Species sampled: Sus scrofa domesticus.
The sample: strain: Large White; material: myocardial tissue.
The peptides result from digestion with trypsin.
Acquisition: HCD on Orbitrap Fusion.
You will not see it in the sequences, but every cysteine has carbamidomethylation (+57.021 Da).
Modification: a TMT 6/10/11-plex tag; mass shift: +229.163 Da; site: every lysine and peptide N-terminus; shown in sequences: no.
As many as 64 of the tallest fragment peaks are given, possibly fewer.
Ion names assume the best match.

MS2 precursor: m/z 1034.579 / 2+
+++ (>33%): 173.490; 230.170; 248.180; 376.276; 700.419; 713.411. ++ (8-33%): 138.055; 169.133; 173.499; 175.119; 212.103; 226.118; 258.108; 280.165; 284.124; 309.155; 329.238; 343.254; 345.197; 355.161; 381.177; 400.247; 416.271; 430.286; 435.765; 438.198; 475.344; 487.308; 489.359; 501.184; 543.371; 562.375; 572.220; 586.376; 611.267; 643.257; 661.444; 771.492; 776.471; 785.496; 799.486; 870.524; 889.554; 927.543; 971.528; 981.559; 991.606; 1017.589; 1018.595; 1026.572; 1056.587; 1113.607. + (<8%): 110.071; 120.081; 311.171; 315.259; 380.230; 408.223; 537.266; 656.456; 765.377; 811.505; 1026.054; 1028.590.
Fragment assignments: 376.276 [y1+]; 343.254 [b1+]; 430.286 [b2+]; 543.371 [b3+]; 656.456 [b4+]; 785.496 [b5+]; 315.259 [a1+]; 120.081 [Imm-F]; 230.170 [cleaved tag]
Interpretation: LSLLELGCGTGTNFK
Conf.: probable
Molecular formula: C86[13C]8H156N20[15N]2O27S
Theoretical neutral mass: 2067.1440 Da
Backbone bonds with an ion: 6 of 14
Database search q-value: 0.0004
Protein: Methyltransferase like 7A (METTL7A, A0A0B8RSL6)
Residues: 72-86
Neutral mass: 2067.143 Da